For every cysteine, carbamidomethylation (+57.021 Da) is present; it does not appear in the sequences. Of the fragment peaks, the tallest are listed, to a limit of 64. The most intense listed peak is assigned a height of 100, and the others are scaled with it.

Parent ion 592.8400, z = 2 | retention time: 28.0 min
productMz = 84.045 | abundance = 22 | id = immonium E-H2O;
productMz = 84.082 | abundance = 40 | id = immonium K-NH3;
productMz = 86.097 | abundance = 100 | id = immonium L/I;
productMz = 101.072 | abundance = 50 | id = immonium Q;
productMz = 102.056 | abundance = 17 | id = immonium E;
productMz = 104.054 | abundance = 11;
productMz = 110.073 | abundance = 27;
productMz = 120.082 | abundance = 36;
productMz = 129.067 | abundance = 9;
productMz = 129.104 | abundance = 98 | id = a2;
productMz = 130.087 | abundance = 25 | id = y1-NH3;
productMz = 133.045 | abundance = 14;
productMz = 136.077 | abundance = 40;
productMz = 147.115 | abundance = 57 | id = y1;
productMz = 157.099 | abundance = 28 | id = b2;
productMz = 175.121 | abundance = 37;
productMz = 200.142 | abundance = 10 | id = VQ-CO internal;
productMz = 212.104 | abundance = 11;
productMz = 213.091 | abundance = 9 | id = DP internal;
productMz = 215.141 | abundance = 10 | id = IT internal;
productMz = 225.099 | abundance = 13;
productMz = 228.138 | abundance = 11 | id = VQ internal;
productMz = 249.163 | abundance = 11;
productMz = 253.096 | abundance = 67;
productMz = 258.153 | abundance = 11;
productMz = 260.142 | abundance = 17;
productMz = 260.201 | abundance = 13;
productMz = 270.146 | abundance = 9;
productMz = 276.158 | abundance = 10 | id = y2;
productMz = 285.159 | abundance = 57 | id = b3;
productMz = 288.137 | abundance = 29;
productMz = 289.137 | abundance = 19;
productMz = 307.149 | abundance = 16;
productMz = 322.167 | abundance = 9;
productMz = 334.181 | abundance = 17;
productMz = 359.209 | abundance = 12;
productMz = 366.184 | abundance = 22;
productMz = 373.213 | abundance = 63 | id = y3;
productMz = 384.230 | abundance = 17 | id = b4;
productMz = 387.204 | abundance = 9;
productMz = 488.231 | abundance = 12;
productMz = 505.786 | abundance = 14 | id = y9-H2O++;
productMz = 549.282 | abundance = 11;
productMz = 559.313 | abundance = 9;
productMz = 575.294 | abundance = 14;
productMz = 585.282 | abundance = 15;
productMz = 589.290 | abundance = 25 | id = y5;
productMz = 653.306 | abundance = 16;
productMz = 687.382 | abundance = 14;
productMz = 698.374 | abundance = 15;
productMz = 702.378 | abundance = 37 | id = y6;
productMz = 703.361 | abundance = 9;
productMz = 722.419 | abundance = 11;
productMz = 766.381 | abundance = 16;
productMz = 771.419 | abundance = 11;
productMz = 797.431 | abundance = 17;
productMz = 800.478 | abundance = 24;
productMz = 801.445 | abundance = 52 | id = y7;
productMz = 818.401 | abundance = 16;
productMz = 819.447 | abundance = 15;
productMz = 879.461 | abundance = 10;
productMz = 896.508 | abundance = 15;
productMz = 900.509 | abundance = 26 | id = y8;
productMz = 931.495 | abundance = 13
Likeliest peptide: GVQVVITDPEK (0.99)
Formula: C52H89N13O18
Calculated mass: 1183.6449 Da
Error: +17.4 ppm
Bonds covered: 8 of 10
Source protein: T-complex protein 1 subunit alpha (TCP1, P17987)
Residues: 249-259
Taxon: Homo sapiens

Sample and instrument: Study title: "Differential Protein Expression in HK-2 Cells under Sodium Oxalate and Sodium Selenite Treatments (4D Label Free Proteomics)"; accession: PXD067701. The sample derives from Homo sapiens. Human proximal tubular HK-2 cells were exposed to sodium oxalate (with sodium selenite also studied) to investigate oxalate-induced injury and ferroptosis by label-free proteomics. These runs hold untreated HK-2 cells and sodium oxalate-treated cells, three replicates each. Enzyme used for proteolysis: trypsin. Spectra were recorded on Q Exactive using HCD fragmentation.